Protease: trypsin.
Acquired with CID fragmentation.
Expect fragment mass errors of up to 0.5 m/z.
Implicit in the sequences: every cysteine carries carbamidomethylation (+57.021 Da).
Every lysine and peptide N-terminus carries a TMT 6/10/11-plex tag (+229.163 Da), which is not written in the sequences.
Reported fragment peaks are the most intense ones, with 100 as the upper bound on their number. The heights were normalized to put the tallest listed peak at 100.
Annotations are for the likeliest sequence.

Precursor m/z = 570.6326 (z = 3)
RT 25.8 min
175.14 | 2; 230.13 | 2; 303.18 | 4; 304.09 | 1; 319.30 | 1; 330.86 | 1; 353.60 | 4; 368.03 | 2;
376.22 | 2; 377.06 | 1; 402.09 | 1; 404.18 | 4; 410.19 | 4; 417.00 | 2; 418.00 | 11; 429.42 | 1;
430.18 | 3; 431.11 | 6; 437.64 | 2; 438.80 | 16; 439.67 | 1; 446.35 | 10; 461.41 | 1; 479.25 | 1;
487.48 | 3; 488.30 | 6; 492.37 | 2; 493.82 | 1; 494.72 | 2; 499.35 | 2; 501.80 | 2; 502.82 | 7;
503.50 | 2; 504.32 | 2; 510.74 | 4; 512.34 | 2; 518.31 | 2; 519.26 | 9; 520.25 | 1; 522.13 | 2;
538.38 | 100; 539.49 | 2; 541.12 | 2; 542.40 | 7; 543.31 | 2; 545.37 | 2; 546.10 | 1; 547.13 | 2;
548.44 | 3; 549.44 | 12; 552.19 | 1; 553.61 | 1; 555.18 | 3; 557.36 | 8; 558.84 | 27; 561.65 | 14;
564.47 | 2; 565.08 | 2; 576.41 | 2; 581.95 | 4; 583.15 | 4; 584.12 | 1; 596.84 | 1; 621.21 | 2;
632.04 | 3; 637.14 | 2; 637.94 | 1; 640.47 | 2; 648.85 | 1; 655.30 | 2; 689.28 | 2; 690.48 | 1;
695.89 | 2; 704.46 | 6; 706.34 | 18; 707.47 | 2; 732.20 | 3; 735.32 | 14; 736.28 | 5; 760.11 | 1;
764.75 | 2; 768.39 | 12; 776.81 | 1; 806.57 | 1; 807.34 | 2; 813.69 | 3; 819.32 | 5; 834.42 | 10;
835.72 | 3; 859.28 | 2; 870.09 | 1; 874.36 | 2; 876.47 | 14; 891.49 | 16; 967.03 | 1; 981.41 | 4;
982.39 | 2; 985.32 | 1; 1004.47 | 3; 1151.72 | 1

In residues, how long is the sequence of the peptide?
It contains 12 residues.

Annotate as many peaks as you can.
303.18 y2 +QR | 431.11 y3 +Q | 706.34 y5 +M[Oxidation]Q | 353.60 y5^2 | 819.32 y6 +L | 410.19 y6^2 | 876.47 y7 +G | 438.80 y7^2 | 488.30 y8^2 +V | 492.37 b2 +VY | 735.32 b4 +EN | 834.42 b5 +V | 418.00 b5^2 | 891.49 b6 +G | 446.35 b6^2 | 1004.47 b7 +L | 502.82 b7^2 | 640.47 b9^2 +M[Oxidation]Q | 704.46 b10^2 +Q | 768.39 b11^2 +Q | 707.47 y5 isotope | 736.28 b4 isotope

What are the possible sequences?
VYENVGLM[Oxidation]QQQR
Reliability: firm, 99%

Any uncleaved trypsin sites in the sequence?
No.